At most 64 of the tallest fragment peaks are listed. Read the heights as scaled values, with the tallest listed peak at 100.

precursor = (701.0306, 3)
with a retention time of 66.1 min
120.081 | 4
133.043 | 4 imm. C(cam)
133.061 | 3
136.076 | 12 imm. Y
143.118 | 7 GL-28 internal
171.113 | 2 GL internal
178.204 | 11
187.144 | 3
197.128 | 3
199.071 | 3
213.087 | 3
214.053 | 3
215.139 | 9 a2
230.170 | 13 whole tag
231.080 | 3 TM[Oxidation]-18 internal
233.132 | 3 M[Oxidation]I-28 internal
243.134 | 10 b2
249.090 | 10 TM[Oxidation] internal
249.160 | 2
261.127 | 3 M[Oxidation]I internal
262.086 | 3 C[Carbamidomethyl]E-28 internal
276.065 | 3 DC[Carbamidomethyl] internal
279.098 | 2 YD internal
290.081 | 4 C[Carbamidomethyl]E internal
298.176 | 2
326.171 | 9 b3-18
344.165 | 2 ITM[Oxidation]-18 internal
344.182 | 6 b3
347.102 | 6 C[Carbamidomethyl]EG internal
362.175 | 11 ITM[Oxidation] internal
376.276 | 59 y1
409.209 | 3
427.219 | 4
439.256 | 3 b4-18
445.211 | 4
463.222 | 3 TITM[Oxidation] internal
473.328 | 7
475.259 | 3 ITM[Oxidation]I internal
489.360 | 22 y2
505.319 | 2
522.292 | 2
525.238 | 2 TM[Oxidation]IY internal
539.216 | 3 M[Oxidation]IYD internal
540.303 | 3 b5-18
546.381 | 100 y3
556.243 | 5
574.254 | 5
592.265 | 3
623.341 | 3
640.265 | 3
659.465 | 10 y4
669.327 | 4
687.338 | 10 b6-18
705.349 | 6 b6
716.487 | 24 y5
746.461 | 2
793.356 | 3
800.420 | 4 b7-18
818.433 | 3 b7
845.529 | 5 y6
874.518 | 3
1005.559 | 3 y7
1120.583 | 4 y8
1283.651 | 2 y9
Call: IETITM[Oxidation]IYDC[Carbamidomethyl]EGLGLK[TMT6plex]
Confidence: 99%
Other candidates: none found
Modified residues: oxidation on M6, carbamidomethylation on C10 and a TMT 6/10/11-plex tag on K16
Theoretical neutral mass: 2100.0686 Da
Mass error: +0.7 ppm
Explained intensity: 82%
Bond coverage: 12 of 15
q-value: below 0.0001
Protein: SEC14-like protein 2 (Sec14l2, Q99J08)
Location: 146-161
Species: Mus musculus
Measured neutral mass: 2100.070 Da
Order taken from the database: I1-E2, I4-M6

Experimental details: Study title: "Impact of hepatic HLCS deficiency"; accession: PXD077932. The sample was obtained from Mus musculus. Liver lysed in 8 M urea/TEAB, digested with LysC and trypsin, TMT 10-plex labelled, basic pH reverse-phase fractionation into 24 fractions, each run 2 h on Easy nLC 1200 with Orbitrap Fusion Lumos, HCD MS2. Recorded for this sample: run type: fraction series; material: liver; genotype: Hlcs floxed; time: 24 h fasted; tmt mix: eGFP-injected control and iCre-injected Hlcs liver knockout; fraction: 15. Peptides were produced with trypsin as the protease. Fragmentation was carried out by HCD, with Orbitrap Fusion Lumos as the instrument.